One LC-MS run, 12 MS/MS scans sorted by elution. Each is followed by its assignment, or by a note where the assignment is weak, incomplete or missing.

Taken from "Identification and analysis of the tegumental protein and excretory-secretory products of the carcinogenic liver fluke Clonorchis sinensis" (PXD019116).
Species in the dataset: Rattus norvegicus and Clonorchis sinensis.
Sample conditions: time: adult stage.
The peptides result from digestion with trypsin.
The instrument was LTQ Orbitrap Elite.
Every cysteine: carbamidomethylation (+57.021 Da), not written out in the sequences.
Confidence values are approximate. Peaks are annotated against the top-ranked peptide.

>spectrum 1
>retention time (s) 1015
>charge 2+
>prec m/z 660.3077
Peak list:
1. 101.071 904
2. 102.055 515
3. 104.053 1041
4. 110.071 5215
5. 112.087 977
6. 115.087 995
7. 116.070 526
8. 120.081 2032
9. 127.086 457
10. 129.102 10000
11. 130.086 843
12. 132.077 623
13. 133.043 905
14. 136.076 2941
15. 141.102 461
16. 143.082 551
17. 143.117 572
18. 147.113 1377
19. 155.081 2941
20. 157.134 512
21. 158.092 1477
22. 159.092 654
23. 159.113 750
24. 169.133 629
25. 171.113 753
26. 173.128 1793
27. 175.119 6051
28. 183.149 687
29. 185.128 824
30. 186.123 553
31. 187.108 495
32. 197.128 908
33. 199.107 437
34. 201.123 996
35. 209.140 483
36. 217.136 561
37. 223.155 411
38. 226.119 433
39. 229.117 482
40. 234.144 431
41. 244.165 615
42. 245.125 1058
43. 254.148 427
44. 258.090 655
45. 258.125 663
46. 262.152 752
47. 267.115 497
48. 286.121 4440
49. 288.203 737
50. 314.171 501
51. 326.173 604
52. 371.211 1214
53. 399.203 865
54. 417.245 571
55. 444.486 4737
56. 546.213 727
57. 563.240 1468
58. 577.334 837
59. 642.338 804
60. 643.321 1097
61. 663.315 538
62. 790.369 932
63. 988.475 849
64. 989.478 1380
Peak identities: y1 +R = 175.119, y4 +PCM = 563.240, y6 +NI = 790.369, b2 +AA = 143.082, y1-NH3 = 158.092, y4-NH3 = 546.213, a2 = 115.087, imm. M = 104.053, imm. R-NH3 = 112.087, imm. C(cam) = 133.043
Rank 1: AANCINIPCMR
Confidence: tentative, 55%

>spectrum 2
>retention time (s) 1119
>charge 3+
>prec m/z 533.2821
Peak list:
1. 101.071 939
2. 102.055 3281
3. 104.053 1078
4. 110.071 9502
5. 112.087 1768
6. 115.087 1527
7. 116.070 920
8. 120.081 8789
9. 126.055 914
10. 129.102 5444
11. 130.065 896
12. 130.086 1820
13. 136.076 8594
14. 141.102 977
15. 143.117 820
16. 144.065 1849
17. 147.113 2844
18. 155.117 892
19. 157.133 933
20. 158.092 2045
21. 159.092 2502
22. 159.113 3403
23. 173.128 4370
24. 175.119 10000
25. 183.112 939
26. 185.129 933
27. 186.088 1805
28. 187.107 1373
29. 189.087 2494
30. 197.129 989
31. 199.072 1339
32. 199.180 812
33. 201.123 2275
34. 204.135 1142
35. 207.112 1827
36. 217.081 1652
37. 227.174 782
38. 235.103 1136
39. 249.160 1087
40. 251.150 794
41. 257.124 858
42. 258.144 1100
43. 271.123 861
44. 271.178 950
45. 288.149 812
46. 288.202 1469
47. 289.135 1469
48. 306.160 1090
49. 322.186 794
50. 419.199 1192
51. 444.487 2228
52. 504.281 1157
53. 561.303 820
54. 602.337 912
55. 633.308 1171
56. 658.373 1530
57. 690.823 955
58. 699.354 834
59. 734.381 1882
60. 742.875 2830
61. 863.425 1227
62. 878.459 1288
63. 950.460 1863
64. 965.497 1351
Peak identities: y1 +R = 175.119, y2 +L = 288.202, y4 +WQ = 602.337, y7 +PHE = 965.497, y8++ +R = 561.303, y10++ +FE = 699.354, y11++ +S = 742.875, b2 +LS = 201.123, y1-NH3 = 158.092, y2-NH3 = 271.178, b2-H2O = 183.112, a2 = 173.128, imm. Q = 101.071, imm. E = 102.055, imm. H = 110.071, imm. R-NH3 = 112.087, imm. F = 120.081, imm. W = 159.092
Rank 1: LSFERPHEWQLR
Confidence: confident, 99%

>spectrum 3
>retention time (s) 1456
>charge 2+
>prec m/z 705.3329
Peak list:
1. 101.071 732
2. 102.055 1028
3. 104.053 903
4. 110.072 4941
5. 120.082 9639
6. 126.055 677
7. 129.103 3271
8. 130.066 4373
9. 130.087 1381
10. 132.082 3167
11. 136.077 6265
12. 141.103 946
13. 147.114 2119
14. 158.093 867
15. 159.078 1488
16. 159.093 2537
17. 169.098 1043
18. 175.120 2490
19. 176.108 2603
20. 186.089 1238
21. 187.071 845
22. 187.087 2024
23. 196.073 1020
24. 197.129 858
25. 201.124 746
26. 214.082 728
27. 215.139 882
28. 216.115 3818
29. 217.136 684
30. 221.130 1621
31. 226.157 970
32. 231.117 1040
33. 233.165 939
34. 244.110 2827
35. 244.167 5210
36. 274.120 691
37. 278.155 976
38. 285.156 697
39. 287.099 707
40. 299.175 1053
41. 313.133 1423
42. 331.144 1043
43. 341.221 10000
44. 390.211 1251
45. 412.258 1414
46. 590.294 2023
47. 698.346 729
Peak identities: y1 +K = 147.114, y2 +P = 244.167, y3 +P = 341.221, y4 +A = 412.258, y8 = 698.346, b2 +GW = 244.110, b3 +S = 331.144, y1-H2O = 129.103, y1-NH3 = 130.087, y2-H2O = 226.157, b3-H2O = 313.133, a2 = 216.115, int. AP-CO = 141.103, int. SA = 159.078, int. AP = 169.098, int. DA = 187.071, int. WS = 274.120, int. GGGD = 287.099, imm. F = 120.082, imm. Y = 136.077, imm. W = 159.093
Rank 1: GWSAYFGGGDAPPK
Confidence: confident, 99%

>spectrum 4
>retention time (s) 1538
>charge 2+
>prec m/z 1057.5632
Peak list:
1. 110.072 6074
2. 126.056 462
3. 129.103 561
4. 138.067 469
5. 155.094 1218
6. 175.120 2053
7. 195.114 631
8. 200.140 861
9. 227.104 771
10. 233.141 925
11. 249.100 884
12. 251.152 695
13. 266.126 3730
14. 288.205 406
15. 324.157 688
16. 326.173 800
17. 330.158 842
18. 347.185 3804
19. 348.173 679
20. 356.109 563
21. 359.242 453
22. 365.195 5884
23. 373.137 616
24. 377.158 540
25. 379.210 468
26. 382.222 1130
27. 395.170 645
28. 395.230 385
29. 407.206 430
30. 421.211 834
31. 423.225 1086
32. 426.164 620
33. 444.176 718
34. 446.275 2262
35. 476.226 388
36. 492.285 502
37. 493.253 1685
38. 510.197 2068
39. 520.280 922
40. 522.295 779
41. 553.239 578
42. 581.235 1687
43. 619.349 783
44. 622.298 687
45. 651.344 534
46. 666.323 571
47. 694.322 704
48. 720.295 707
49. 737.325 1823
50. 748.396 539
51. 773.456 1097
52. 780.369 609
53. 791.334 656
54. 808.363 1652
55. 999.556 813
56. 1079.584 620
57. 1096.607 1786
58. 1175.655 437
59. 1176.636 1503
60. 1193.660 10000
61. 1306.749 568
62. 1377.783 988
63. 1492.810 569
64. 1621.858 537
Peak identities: y1 +R = 175.120, y2 +L = 288.205, y3 +A = 359.242, y4 +S = 446.275, y7 +VVE = 773.456, y9 +PE = 999.556, y10 +P = 1096.607, y11 +P = 1193.660, y12 +I = 1306.749, y13 +A = 1377.783, y14 +D = 1492.810, y15 +E = 1621.858, b3 +NLH = 365.195, b4 +Q = 493.253, b5 +E = 622.298, b6 +D = 737.325, b7 +A = 808.363, y10-NH3 = 1079.584, y11-H2O = 1175.655, y11-NH3 = 1176.636, b3-H2O = 347.185, b4-NH3 = 476.226, b6-NH3 = 720.295, b7-NH3 = 791.334, a2 = 200.140, a7 = 780.369, int. PP = 195.114, int. PE = 227.104, int. LH = 251.152, int. HQ = 266.126, int. PPE = 324.157, int. PEV = 326.173, int. QED = 373.137, int. HQE-H2O = 377.158, int. LHQ = 379.210, int. HQE = 395.170, int. PPPE = 421.211, int. PPEV = 423.225, int. QEDA = 444.176, int. HQED = 510.197, int. PPPEV = 520.280, int. PPEVV = 522.295, int. PPPEVV = 619.349, imm. H = 110.072
Rank 1: NLHQEDAIPPPEVVESALR
Confidence: confident, 99%

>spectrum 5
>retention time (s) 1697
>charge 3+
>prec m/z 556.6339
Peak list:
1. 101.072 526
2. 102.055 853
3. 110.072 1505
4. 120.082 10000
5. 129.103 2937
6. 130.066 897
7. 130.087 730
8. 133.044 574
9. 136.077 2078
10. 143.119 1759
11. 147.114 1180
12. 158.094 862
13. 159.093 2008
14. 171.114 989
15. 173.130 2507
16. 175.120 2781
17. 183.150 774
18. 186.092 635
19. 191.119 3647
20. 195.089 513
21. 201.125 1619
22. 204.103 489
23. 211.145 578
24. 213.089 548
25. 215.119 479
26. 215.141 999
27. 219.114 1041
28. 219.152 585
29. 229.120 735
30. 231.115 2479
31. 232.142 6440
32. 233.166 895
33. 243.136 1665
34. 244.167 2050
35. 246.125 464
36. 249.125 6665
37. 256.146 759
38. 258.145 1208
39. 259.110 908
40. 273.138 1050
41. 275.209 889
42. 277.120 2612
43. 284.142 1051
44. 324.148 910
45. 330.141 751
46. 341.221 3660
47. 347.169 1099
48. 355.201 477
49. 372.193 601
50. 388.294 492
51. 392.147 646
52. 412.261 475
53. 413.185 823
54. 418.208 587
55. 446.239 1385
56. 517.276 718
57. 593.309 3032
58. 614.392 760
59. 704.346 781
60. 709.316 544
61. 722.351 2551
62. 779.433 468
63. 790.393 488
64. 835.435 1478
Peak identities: y1 +K = 147.114, y2 +K = 275.209, y3 +I = 388.294, y6 +FED = 779.433, b2 +AF = 219.114, y1-H2O = 129.103, y1-NH3 = 130.087, a2 = 191.119, imm. Q = 101.072, imm. E = 102.055, imm. F = 120.082
Rank 1: AFSLGLGDQFEDIKK
Confidence: leaning, 65%

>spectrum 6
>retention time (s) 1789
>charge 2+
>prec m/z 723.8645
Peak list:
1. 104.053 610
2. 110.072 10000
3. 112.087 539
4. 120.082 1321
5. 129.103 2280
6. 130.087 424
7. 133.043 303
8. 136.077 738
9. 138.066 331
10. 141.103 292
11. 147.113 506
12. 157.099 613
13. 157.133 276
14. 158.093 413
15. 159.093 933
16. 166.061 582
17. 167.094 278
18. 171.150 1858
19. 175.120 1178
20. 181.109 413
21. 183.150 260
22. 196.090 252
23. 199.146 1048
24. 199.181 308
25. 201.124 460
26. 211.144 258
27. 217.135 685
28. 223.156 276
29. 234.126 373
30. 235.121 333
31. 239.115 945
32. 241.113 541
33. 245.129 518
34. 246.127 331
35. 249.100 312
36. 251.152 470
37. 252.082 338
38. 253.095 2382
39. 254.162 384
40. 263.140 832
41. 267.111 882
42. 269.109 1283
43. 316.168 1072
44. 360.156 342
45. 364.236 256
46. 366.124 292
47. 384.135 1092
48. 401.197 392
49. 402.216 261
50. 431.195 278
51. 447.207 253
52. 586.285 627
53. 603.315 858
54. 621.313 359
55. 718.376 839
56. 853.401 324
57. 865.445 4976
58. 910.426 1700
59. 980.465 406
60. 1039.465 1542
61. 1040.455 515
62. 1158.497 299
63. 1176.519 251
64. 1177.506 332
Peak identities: y2 +PF = 263.140, y5 +AMR = 621.313, y7 +PF = 865.445, y8 +D = 980.465, b2 +VV = 199.146, y2-H2O = 245.129, y3-NH3 = 402.216, a2 = 171.150, int. PFA = 316.168, int. DPF = 360.156, int. MHD = 384.135, int. DPFA = 431.195, int. PFAM = 447.207, imm. M = 104.053, imm. H = 110.072, imm. R-NH3 = 112.087, imm. F = 120.082
Rank 1: VVMHDPFAMRPF
Confidence: tentative, 60%

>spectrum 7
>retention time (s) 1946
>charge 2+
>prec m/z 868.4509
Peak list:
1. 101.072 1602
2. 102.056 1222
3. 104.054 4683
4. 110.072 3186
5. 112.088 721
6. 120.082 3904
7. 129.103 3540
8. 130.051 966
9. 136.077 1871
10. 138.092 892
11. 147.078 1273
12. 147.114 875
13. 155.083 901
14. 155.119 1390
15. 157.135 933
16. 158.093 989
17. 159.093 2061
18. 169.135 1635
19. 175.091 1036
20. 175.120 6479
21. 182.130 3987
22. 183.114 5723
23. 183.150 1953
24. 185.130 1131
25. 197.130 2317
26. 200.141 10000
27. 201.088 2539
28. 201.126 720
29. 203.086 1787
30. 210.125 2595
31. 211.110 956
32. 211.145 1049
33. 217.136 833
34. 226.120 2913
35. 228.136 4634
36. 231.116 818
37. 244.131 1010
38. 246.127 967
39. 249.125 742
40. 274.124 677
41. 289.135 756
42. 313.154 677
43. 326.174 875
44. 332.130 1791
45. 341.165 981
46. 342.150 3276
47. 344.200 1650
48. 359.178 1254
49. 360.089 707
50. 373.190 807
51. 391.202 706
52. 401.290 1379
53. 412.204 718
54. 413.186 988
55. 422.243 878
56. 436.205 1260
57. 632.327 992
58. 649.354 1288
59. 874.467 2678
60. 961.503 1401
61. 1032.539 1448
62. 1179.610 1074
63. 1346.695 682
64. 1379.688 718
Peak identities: y1 +R = 175.120, y3 +LL = 401.290, b2 +KD = 244.131, b3 +F = 391.202, y1-NH3 = 158.093, b2-H2O = 226.120, b3-H2O = 373.190, imm. R-NH3 = 112.088, imm. F = 120.082
Rank 1: KDFPLDCISSGDLLR
Confidence: doubtful, 35%

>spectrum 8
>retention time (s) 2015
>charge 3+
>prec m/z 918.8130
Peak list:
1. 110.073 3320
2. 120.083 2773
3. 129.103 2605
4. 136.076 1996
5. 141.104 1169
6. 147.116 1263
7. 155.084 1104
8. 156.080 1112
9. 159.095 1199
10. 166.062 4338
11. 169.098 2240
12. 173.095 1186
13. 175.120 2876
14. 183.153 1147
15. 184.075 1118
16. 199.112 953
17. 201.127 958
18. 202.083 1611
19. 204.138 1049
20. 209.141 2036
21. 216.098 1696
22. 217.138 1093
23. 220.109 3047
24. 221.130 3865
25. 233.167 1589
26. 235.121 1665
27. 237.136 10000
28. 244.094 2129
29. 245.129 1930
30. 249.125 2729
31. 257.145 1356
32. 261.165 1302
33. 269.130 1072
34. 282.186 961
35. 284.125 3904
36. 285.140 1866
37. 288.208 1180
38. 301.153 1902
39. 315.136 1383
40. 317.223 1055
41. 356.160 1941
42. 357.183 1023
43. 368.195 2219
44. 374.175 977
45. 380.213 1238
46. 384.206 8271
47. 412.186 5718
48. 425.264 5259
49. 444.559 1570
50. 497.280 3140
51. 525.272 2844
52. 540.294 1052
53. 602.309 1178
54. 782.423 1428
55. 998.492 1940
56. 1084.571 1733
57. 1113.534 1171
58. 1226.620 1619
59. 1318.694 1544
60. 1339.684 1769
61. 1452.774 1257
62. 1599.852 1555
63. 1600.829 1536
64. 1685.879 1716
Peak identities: y1 +K = 147.116, y3 +GL = 317.223, y9 = 1084.571, y11 +PH = 1318.694, y15 = 1685.879, b2 +AT = 173.095, b4 +NS = 374.175, y1-H2O = 129.103, y10-H2O++ = 602.309, b2-H2O = 155.084, b3-H2O = 269.130, b4-H2O = 356.160, imm. H = 110.073, imm. F = 120.083, imm. Y = 136.076
Rank 1: ATNSAPADQLVPGVNPHFTNLYEGLK as its M+1 isotope
Confidence: tentative, 55%

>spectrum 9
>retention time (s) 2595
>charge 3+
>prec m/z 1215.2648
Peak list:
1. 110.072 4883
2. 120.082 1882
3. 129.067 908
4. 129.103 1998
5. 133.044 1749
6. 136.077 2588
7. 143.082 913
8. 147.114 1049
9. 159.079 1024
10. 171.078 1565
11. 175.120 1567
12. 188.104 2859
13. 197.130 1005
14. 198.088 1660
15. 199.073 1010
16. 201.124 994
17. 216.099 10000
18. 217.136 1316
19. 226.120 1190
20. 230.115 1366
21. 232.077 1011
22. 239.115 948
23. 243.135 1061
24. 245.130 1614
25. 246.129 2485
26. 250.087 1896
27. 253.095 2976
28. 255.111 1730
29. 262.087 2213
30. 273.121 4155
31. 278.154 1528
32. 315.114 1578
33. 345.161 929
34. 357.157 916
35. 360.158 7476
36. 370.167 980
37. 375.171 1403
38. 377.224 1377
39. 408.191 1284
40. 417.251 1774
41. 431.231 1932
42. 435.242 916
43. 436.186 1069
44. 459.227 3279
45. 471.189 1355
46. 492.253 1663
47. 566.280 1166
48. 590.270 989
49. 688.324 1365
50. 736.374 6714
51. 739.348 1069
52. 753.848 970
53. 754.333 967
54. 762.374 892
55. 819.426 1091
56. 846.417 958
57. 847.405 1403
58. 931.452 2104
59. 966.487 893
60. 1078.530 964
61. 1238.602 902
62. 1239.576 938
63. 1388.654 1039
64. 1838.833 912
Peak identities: y1 +K = 147.114, y2 +M = 278.154, y3 +V = 377.224, y4 +D = 492.253, y6 +PF = 736.374, y10 = 1238.602, b2 +NT = 216.099, b3 +G = 273.121, b4 +Y = 436.186, b12++ = 688.324, b13++ +M = 753.848, y1-H2O = 129.103, y7-H2O = 846.417, y7-NH3 = 847.405, b2-H2O = 198.088, b2-NH3 = 199.073, b3-H2O = 255.111, a2 = 188.104, a4 = 408.191, int. AG = 129.067, int. AA = 143.082, int. PV = 197.130, int. VT = 201.124, int. PF-CO = 217.136, int. QP = 226.120, int. TQ = 230.115, int. TH = 239.115, int. PF = 245.130, int. TC = 262.087, int. PFD = 360.158, int. TCI = 375.171, int. PFDV = 459.227, int. PVTHM = 566.280, int. PFDVM = 590.270, imm. H = 110.072, imm. F = 120.082, imm. C(cam) = 133.044, imm. Y = 136.077
Rank 1: NTGYFDDKPVTHMIASASAAGVATCITQPFDVMK
Confidence: fairly confident, 90%

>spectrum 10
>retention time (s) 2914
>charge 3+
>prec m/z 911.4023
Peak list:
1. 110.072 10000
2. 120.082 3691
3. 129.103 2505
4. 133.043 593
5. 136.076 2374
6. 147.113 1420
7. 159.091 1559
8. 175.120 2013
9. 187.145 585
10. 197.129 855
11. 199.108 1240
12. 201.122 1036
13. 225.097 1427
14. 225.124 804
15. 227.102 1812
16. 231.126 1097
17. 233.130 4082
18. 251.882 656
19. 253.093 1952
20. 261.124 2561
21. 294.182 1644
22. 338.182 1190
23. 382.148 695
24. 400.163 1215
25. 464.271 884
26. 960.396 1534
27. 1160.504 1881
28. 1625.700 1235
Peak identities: y1 +R = 175.120, y2 +Y = 338.182, y6 = 960.396, y8 +SI = 1160.504, b2 +PY = 261.124, a2 = 233.130, int. PE-CO = 199.108, int. SI = 201.122, int. HS = 225.097, int. PE = 227.102, int. DH = 253.093, int. DHF = 400.163, imm. H = 110.072, imm. F = 120.082, imm. C(cam) = 133.043, imm. Y = 136.076, imm. W = 159.091
Rank 1: PYFWDHFDPETHSIWFCEYR
Confidence: fairly confident, 90%

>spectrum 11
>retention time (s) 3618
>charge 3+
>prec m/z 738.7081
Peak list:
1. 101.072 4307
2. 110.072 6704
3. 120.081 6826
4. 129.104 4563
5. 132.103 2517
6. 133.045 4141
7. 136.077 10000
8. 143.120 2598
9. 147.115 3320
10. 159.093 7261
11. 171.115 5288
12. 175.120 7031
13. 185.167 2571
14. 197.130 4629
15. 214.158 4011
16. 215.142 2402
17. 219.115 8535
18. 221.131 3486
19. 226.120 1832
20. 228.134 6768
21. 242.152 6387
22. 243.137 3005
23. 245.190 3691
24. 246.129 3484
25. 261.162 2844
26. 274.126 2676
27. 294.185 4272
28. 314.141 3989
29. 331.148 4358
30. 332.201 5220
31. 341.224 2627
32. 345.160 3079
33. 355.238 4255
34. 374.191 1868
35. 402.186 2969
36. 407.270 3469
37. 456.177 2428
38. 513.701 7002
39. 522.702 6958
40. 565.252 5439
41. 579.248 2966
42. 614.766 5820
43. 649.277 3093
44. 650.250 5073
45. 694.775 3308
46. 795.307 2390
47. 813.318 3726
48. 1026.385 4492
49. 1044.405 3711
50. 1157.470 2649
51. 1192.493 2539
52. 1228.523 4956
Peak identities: y1 +L = 132.103, y2 +L = 245.190, b6 = 650.250, b7 +Y = 813.318, b10 +SSG = 1044.405, b10++ = 522.702, b11++ +L = 579.248, b12 +A = 1228.523, b12++ = 614.766, b13++ +C = 694.775, y3-H2O = 355.238, b3-H2O = 314.141, b7-H2O = 795.307, b10-H2O = 1026.385, b10-H2O++ = 513.701, int. GLA = 242.152, int. CLG = 331.148, int. LAC = 345.160, int. GLAC = 402.186, imm. Q = 101.072, imm. H = 110.072, imm. C(cam) = 133.045, imm. Y = 136.077
Rank 1: GHHCSAYSSGLACLGAIVQLL
Confidence: fairly confident, 90%

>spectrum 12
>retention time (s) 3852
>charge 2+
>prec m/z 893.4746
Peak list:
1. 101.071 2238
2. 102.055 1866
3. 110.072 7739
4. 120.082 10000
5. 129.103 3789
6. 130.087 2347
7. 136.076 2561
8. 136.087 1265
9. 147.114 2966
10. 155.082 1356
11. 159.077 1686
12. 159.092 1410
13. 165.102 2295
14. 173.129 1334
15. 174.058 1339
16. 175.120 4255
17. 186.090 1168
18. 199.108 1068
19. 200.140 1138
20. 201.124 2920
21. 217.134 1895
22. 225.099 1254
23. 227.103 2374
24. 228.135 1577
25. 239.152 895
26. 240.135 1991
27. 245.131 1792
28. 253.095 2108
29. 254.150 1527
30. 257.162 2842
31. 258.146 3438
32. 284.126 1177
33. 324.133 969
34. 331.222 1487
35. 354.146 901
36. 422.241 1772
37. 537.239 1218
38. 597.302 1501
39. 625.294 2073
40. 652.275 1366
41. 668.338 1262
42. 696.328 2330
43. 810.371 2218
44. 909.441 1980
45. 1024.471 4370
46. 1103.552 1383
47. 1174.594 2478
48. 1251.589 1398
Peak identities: y1 +K = 147.114, y3 +FQ = 422.241, b2 +AS = 159.077, b6 = 625.294, b7 +A = 696.328, b8 +N = 810.371, b9 +V = 909.441, b10 +D = 1024.471, b12 +LN = 1251.589, y1-H2O = 129.103, y1-NH3 = 130.087, y2-H2O = 257.162, y2-NH3 = 258.146, b3-H2O = 254.150, a6 = 597.302, a7 = 668.338, int. SL-CO = 173.129, int. LN-CO = 200.140, int. SL = 201.124, int. DH-CO = 225.099, int. LN = 228.135, int. DH = 253.095, int. DHA = 324.133, imm. Q = 101.071, imm. H = 110.072, imm. F = 120.082
Rank 1: ASLTDHANVDLNIFQK
Confidence: confident, 99%